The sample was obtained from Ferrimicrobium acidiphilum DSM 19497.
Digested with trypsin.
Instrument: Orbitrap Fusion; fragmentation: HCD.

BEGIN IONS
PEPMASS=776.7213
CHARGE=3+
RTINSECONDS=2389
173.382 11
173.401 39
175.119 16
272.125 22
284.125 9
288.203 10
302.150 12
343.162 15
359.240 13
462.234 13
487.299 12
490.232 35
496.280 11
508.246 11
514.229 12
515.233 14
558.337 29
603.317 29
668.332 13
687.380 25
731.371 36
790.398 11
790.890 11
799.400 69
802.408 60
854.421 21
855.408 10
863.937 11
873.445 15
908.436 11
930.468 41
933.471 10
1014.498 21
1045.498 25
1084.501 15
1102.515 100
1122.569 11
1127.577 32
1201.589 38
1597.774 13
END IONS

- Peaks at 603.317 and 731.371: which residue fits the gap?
  Here the gap is 128.054, a match for glutamine (Q) with its residue mass of 128.059.

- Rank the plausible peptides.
  DGVAFIQPGEIVGDGADEAQAIR
Conf.: secure, 99%

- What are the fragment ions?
  y1+: 175.12
b3+: 272.13
internal-PGE: 284.13
y2+: 288.20
b4+: 343.16
y3+: 359.24
a5+: 462.23
y4+: 487.30
b5+: 490.23
internal-PGEIV: 496.28
y5+: 558.34
b6+: 603.32
y6+: 687.38
b7+: 731.37
y16-H2O++: 790.40
y16-NH3++: 790.89
y16++: 799.40
y7+: 802.41
y17-H2O++: 854.42
y8+: 873.45
y9+: 930.47
b10+: 1014.50
y10+: 1045.50
y11-H2O+: 1084.50
y11+: 1102.52
b11+: 1127.58
y12+: 1201.59
y16+: 1597.77

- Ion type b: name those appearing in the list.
  b3, b4, b5, b6, b7, b10 and b11.

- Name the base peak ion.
  The peak at m/z 1102.515 is y11+: the last 11 residues (GDGADEAQAIR), charge 1+.